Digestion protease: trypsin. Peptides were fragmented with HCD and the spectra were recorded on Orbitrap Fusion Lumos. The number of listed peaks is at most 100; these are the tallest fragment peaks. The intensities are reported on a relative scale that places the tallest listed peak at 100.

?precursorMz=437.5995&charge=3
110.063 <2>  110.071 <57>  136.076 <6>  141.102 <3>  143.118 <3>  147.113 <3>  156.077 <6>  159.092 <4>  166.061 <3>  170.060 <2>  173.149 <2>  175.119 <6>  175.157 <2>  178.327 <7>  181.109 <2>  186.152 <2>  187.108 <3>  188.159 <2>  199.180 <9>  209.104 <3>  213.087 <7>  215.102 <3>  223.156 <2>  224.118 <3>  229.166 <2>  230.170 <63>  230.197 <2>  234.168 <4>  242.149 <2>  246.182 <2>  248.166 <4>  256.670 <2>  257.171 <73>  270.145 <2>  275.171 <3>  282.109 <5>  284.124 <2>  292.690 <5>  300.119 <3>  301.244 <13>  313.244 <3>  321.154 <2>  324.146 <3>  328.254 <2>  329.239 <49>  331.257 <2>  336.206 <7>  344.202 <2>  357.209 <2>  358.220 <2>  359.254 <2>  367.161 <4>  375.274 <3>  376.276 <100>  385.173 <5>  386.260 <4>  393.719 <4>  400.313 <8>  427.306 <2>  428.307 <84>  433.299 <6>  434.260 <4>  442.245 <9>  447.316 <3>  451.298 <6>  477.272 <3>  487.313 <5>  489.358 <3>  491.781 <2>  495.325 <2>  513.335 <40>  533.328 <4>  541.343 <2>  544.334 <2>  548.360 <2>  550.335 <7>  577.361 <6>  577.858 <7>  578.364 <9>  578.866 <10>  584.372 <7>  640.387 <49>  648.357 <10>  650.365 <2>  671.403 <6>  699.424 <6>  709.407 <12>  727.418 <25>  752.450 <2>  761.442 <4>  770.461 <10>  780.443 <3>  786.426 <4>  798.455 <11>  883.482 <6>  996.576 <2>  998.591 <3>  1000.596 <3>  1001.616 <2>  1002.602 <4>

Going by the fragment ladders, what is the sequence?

Precursor m/z 437.5995 at 3+ works out to 1309.777 Da neutral mass.

The y series is read from the C-terminus and starts from water plus a proton (19.018):
y1 376.276: +357.258 = K(+229.16)
y2 513.335: +137.059 = H
y3 584.372: +71.037 = A
y4 671.403: +87.031 = S
y5 786.426: +115.023 = D
y6 883.482: +97.056 = P
Going from the last y ion to the whole peptide (MH+): 427.30 = a gap consistent with V + V, after taking off the terminal +229.16

b ions: N-terminus first, starting mass one proton (1.007):
b1 329.239: +328.232 = V with the terminal +229.16
b2 428.307: +99.068 = V
b4 640.387: +212.080 = a gap that could be D + P
b5 727.418: +87.031 = S
b6 798.455: +71.037 = A
From the final b ion to the full peptide (MH+, water subtracted): 494.32 = a gap that could be H + K(+229.16)

This spectrum was matched to [TMT6plex]-VVPDSAHK[TMT6plex], which has a computed mass of 1309.776 Da.

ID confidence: firm, 99%
Labelled peaks:
376.276 → y1 +K[TMT6plex]
513.335 → y2 +H
257.171 → y2++
584.372 → y3 +A
292.690 → y3++
671.403 → y4 +S
336.206 → y4++
786.426 → y5 +D
393.719 → y5++
883.482 → y6 +P
442.245 → y6++
491.781 → y7++ +V
329.239 → b1 +[TMT6plex]-V
428.307 → b2 +V
640.387 → b4 +PD
727.418 → b5 +S
798.455 → b6 +A
359.254 → y1-NH3
495.325 → y2-H2O
709.407 → b5-H2O
780.443 → b6-H2O
301.244 → a1
400.313 → a2
699.424 → a5
770.461 → a6
181.109 → internal AH-CO
209.104 → internal AH
213.087 → internal PD
282.109 → internal PDS-H2O
300.119 → internal PDS
110.071 → imm. H
230.170 → intact tag